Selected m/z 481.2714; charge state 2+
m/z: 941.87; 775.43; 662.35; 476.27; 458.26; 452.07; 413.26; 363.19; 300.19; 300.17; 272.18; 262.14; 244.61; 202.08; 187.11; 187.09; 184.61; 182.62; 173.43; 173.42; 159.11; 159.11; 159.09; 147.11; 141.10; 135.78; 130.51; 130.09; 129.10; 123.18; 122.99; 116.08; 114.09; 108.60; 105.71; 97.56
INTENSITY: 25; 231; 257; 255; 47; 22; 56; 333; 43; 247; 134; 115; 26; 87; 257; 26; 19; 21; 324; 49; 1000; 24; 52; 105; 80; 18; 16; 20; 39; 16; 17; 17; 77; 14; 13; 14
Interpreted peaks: 129.10 [y1-18] | 130.09 [y1-17] | 147.11 [y1] | 159.09 [imm. W] | 159.11 [a2] | 187.11 [b2] | 262.14 [y2] | 272.18 [internal LW-28] | 300.17 [internal LW] | 300.19 [b3] | 363.19 [y3] | 413.26 [internal LWL] | 458.26 [y4-18] | 476.27 [y4] | 662.35 [y5] | 775.43 [y6]
Proposed peptide: SVLWLTDK
Estimated probability: 99%
Not ruled out: -
Formula: C45H72N10O13
Error: +0.2 ppm

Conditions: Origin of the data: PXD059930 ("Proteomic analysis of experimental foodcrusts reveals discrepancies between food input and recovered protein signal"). Protein digestion was performed with trypsin. Instrument: Orbitrap Fusion, HCD.